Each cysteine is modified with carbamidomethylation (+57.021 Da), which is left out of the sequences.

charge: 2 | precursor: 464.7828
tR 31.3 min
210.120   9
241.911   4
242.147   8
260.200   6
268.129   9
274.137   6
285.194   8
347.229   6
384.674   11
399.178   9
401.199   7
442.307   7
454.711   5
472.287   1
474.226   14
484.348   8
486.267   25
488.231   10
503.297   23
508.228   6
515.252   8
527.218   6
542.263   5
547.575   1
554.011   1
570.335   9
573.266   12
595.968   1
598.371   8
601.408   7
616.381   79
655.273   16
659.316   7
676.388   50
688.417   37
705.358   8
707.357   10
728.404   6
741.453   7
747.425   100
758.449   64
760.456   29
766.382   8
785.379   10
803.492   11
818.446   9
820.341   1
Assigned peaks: 503.297 = y4, 616.381 = y5 +I, 758.449 = y7 +AA, 242.147 = b3 +GLA, 486.267 = y4-NH3, 598.371 = y5-H2O
Rank 1: GLAAITLNR, 0.80; else GLAALTLNR, 0.15
I/L variants: identical fragment masses.

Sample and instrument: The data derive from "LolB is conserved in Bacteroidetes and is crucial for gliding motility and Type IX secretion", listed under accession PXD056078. Biological source: Flavobacterium johnsoniae. Digestion of the proteins employed trypsin. Measurements were performed with timsTOF Pro as the instrument.